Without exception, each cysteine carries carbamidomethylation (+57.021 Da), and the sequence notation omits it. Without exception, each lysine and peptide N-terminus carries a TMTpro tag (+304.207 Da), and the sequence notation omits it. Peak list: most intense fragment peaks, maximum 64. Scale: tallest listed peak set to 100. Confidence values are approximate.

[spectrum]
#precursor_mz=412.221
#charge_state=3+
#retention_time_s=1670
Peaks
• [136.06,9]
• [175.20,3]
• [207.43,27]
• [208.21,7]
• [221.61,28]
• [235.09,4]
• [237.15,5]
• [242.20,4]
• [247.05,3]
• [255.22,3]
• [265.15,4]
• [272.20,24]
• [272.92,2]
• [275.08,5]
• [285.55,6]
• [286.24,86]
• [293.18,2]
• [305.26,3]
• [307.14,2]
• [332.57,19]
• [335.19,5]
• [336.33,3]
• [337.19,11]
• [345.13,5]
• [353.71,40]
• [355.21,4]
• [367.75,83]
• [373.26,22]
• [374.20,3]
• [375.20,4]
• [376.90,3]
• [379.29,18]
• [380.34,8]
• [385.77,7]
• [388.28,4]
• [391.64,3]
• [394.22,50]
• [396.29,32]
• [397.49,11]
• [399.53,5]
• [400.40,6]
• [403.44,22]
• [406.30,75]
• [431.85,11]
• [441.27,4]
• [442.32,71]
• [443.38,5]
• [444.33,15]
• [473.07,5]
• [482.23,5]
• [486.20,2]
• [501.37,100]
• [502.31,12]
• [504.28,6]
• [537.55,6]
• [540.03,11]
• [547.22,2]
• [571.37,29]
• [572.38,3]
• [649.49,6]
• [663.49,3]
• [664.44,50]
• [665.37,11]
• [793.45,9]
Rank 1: HEYGATPR, 99%
Mods: only the fixed ones
Calculated mass: 1233.6427 Da
Explained intensity: 68%
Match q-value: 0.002
Neutral mass: 1233.641 Da
Cleavage: one end was not made by the enzyme
Annotation:
Imm-Y	136.06
y1+	175.20
b1++	221.61
y2-NH3+	255.22
y2+	272.20
b2++	286.24
y6++	332.57
b3++	367.75
y3+	373.26
y3+ M+1	374.20
b4++	396.29
parent-H2O+++	406.30
b5++	431.85
b1+	442.32
b1+ M+1	443.38
y4+	444.33
y5+	501.37
y5+ M+1	502.31
b2+	571.37
b2+ M+1	572.38
y6+	664.44
y6+ M+1	665.37
y7+	793.45

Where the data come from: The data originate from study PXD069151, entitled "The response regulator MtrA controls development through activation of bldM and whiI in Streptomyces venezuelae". The sample comes from Streptomyces venezuelae. Sample conditions: strain: NRRL B-65442; material: mycelium from agar colonies; time: 5 days; mixed channels: wild type and mtrA deletion, each on MYM agar and R2YE agar; genome: NZ_CP018074.1. Proteolytic enzyme: trypsin. Spectra from Orbitrap Eclipse, fragmentation method CID. Low-resolution MS/MS; allow 0.5 m/z on fragment masses.